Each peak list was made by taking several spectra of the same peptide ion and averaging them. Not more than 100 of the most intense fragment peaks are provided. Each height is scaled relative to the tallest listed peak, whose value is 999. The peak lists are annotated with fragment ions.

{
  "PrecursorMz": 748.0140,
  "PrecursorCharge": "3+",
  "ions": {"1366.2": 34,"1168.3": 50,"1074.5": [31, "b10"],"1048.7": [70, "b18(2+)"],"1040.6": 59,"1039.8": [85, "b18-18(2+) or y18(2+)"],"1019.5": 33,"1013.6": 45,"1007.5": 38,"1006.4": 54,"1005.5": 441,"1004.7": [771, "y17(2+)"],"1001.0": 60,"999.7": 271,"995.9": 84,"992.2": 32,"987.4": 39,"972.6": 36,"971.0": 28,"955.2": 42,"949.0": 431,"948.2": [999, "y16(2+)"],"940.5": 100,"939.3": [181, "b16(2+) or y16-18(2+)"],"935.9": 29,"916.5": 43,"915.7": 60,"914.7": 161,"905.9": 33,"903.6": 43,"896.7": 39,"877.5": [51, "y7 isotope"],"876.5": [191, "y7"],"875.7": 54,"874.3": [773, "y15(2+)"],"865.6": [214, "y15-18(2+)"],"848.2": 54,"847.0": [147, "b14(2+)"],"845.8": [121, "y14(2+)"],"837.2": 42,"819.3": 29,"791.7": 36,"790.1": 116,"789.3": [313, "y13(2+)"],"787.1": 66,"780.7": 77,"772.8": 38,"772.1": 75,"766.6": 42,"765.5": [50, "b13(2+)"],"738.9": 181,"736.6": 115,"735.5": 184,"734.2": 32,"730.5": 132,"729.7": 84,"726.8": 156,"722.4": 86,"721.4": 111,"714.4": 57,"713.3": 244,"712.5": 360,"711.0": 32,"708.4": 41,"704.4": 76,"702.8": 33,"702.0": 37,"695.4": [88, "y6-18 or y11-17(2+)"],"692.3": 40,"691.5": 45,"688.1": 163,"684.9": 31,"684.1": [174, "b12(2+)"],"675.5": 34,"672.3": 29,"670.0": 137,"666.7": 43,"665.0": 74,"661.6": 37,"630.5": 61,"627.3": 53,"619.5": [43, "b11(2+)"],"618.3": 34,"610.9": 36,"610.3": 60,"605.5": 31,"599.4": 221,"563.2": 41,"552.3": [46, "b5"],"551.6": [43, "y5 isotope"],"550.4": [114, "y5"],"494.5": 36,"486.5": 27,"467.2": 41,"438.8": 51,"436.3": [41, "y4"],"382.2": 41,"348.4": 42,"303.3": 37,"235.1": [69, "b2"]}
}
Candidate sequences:
1. YAIFGLGNHTYEYYNAM[Oxidation]AK - 99%
Modified residues: oxidation on M17
Taxon: Schizosaccharomyces pombe

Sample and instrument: Sample origin: Schizosaccharomyces pombe. How were the ions fragmented? By CID. Fragment masses are of low resolution, good to about 0.5 m/z.